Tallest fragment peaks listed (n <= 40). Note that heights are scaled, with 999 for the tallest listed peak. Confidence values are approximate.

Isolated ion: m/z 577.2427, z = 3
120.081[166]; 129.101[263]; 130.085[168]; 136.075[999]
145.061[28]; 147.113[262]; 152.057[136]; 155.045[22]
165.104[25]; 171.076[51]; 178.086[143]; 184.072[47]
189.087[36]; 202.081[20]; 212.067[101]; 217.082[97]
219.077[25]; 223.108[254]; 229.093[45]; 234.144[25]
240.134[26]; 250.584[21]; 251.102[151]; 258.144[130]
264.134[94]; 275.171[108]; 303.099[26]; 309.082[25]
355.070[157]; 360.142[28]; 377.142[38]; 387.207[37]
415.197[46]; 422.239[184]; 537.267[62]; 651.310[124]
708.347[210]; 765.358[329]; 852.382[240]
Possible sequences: {"YSGNNNNNSNNDFQK": "99%"}
Calculated mass: 1728.7088 Da
Mass error: -1.5 ppm
Source protein: Thyroid hormone receptor-associated protein 3 (THRAP3, Q9Y2W1)
Organism: Homo sapiens
Specificity: one end was not made by the enzyme
Order not fixed by the main ion series: Y1-S2, G3-N8
Matched peaks:
y1	147.113
y2	275.171
y3	422.239
y4	537.267
y5	651.310
y6	765.358
y7	852.382
b2	251.102
y1-H2O	129.101
y1-NH3	130.085
y2-NH3	258.144
a2	223.108
SG internal	145.061
NS-H2O internal	184.072
NS internal	202.081
NN internal	229.093
NDF internal	377.142
imm(F)	120.081
imm(Y)	136.075

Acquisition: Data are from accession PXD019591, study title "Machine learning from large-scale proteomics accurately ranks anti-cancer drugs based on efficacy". Material from Homo sapiens was analysed. Digested with trypsin. The measurements were made on Q Exactive Plus.